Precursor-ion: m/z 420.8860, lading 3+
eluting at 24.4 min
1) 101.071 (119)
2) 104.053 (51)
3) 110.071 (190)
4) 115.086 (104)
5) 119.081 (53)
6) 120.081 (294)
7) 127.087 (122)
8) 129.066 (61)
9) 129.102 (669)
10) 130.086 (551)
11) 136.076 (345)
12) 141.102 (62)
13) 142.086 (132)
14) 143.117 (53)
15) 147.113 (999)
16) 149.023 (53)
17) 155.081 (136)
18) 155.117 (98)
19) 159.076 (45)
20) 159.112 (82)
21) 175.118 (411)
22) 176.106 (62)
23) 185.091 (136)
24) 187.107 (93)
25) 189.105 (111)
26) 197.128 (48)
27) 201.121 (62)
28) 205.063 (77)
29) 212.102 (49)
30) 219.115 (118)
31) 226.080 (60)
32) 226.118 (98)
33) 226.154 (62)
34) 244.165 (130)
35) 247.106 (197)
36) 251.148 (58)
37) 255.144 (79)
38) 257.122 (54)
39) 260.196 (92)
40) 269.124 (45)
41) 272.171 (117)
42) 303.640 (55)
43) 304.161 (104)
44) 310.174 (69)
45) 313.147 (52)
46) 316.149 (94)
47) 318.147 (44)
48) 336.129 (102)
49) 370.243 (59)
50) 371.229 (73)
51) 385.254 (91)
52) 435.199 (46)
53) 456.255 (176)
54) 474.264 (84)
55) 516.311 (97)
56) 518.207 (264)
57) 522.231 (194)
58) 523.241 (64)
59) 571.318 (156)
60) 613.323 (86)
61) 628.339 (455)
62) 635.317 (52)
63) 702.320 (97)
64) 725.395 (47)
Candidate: K[Carboxymethyl]ESDLNGAQIK, probability 75%
Neutral mass: 1259.636 Da
Ions assigned:
m/z 147.113: y1
m/z 260.196: y2
m/z 516.311: y5
m/z 316.149: b2
m/z 518.207: b4
m/z 129.102: y1-H2O
m/z 130.086: y1-NH3
m/z 370.243: y3-H2O
m/z 371.229: y3-NH3
m/z 613.323: y6-NH3
m/z 159.112: a1
m/z 257.122: int. GAQ
m/z 101.071: immonium Q

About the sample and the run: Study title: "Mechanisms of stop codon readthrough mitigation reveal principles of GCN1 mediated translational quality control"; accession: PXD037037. The study covers Caenorhabditis elegans and Homo sapiens. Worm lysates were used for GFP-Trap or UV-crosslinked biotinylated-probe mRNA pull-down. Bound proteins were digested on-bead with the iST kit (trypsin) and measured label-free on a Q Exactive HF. Protein cleavage by trypsin. Acquisition details: instrument Q Exactive HF, fragmentation HCD.